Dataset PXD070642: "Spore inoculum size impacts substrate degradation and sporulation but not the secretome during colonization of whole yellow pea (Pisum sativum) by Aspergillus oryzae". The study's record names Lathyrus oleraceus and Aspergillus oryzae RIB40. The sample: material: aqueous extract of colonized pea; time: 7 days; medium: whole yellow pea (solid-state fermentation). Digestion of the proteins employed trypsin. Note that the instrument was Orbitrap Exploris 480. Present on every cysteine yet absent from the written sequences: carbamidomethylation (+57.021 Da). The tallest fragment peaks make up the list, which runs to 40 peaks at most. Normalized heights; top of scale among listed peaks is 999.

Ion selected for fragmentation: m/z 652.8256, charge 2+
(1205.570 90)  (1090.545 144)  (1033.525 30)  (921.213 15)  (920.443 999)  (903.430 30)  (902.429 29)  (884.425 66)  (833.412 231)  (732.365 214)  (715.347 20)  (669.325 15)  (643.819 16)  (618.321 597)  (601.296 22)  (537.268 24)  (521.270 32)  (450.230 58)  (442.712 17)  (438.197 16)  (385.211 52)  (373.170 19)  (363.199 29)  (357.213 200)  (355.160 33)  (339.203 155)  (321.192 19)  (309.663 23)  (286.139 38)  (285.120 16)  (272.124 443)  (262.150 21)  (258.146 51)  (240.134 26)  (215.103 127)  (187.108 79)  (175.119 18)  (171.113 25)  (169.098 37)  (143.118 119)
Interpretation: VDGISTNPASTSR, almost certain
Chemical formula: C52H89N17O22; Explained intensity: 91%; Species: Aspergillus oryzae; Order not shown by the fragments: none
Peak assignments:
(1205.570 90)(y12)  (1090.545 144)(y11)  (1033.525 30)(y10)  (921.213 15)(?)  (920.443 999)(y9)  (903.430 30)(y9-18 13C)  (902.429 29)(y9-18)  (884.425 66)(?)  (833.412 231)(y8)  (732.365 214)(y7)  (715.347 20)(?)  (669.325 15)(b7-18)  (643.819 16)(p-18^2)  (618.321 597)(y6)  (601.296 22)(y6-17)  (537.268 24)(y11-17^2)  (521.270 32)(y5)  (450.230 58)(y4)  (442.712 17)(?)  (438.197 16)(?)  (385.211 52)(b4)  (373.170 19)(internal DGIS)  (363.199 29)(y3)  (357.213 200)(a4)  (355.160 33)(?)  (339.203 155)(?)  (321.192 19)(?)  (309.663 23)(y6^2)  (286.139 38)(internal DGI)  (285.120 16)(?)  (272.124 443)(b3)  (262.150 21)(y2)  (258.146 51)(internal GIS)  (240.134 26)(internal GIS-18)  (215.103 127)(b2)  (187.108 79)(a2)  (175.119 18)(y1)  (171.113 25)(internal GI)  (169.098 37)(internal PA)  (143.118 119)(internal GI-28)